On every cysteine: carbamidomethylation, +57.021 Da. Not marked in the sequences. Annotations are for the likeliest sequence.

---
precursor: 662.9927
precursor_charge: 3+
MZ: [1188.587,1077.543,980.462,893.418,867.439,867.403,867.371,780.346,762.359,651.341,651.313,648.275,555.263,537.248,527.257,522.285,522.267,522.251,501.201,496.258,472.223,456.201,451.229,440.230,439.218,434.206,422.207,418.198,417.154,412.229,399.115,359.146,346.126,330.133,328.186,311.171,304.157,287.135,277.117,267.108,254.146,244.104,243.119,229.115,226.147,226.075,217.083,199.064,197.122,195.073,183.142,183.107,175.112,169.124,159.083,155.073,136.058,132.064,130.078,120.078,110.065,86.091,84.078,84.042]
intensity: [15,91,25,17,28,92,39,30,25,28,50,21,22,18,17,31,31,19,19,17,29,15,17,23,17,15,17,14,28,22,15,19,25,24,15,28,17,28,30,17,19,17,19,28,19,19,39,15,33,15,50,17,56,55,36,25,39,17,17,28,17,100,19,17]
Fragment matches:
* 304.157 = y2 +ER
* 451.229 = y3 +F
* 522.267 = y4 +A
* 651.313 = y5 +E
* 780.346 = y6 +E
* 867.371 = y7 +S
* 980.462 = y8 +I
* 229.115 = b2 +ID
* 472.223 = b4 +WG
* 287.135 = y2-NH3
* 434.206 = y3-NH3
* 893.418 = b8-NH3
* 120.078 = immonium F
Best hit: IDWGPVNQPISEEAFER (confidence 99%)
Chemical formula: C89H131N23O29
Calculated mass: 1985.9483 Da
Precursor mass error: +4.0 ppm
Explained intensity: 20%
Bonds covered: 9 of 16
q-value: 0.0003
Neutral mass: 1985.956 Da

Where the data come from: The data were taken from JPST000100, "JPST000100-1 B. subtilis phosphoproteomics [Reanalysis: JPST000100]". Taxon: Bacillus subtilis. The sample: extract: phosphopeptide enrichment. Protease for the digest: trypsin. The mass spectrometer was TripleTOF 5600.